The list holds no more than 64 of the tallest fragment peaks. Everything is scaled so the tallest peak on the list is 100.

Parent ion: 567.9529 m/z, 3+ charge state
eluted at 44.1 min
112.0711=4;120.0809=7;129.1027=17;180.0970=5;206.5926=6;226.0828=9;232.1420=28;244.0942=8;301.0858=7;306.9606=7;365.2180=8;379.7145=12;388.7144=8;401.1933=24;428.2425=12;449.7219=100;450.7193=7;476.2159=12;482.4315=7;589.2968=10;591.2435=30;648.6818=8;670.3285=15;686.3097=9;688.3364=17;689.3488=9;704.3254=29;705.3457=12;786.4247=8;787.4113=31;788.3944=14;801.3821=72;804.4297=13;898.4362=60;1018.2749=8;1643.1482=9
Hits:
1. QDFSKVVPPLDEDGR, 0.99
PTMs: none
Elemental formula: C74H116N20O26
Matched intensity: 71%
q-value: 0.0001
Protein's organism: Homo sapiens
Stretches of unproven order: F3-V7, E12-D13, G14-R15
Peaks accounted for:
112.0711=4 <none>;120.0809=7 <Imm-F>;129.1027=17 <none>;180.0970=5 <none>;206.5926=6 <none>;226.0828=9 <b2-H2O>;232.1420=28 <y2>;244.0942=8 <b2>;301.0858=7 <none>;306.9606=7 <none>;365.2180=8 <none>;379.7145=12 <none>;388.7144=8 <none>;401.1933=24 <y7 2+>;428.2425=12 <none>;449.7219=100 <y8 2+>;450.7193=7 <none>;476.2159=12 <y4>;482.4315=7 <none>;589.2968=10 <none>;591.2435=30 <y5>;648.6818=8 <none>;670.3285=15 <none>;686.3097=9 <y6-H2O>;688.3364=17 <b6-NH3>;689.3488=9 <none>;704.3254=29 <y6>;705.3457=12 <none>;786.4247=8 <b7-H2O>;787.4113=31 <y14 2+>;788.3944=14 <none>;801.3821=72 <y7>;804.4297=13 <b7>;898.4362=60 <y8>;1018.2749=8 <none>;1643.1482=9 <none>

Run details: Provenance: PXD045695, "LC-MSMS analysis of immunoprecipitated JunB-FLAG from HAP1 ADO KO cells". Species: Homo sapiens. The sample: strain: HAP1; material: cells; genotype: ADO knockout, transfected with JUNB-FLAG plasmid; health: chronic myelogenous leukemia derived cell line; treatment: non-targeting control siRNA; dose: 25 nM siRNA; medium: IMDM; extract: JUNB-FLAG immunoprecipitation (Flag-Trap), Arg-C digest. How were the spectra acquired? On Orbitrap Eclipse, using HCD.